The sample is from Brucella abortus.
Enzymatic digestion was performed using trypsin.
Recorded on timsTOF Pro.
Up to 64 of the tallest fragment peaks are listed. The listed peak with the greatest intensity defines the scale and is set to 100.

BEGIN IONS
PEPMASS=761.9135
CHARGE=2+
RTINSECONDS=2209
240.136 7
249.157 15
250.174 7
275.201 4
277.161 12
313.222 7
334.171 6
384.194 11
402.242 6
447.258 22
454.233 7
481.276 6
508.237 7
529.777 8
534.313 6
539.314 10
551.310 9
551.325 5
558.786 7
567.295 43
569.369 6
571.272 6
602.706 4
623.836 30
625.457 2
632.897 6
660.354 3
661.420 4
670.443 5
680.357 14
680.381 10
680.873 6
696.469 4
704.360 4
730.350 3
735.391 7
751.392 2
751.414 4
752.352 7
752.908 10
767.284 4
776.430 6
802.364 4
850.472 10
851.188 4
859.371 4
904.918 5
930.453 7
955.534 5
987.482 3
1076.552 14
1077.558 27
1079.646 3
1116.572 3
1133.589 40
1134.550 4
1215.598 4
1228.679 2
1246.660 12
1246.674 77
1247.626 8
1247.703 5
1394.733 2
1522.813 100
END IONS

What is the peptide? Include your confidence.
YILGPEVAEFEKK
Assignment confidence: 99%

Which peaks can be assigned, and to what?
249.16 a2
447.26 b4
529.78 y9-H2O²⁺
551.33 y4
558.79 y10-NH3²⁺
567.30 y10²⁺
623.84 y11²⁺
680.36 y5
680.38 y12²⁺
751.39 y6
752.91 p-H2O²⁺
850.47 y7
1076.55 y9
1116.57 y10-NH3
1133.59 y10
1228.68 y11-H2O
1246.67 y11
1522.81 p

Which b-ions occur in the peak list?
b4.

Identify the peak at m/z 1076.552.
The signal at m/z 1076.552 corresponds to y9, namely the last 9 residues (PEVAEFEKK), charge 1+.

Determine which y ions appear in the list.
y4, y5, y6, y7, y9, y10, y11 and y12.

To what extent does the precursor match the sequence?
That is an error of +3.0 ppm, since the calculated m/z is 761.9112.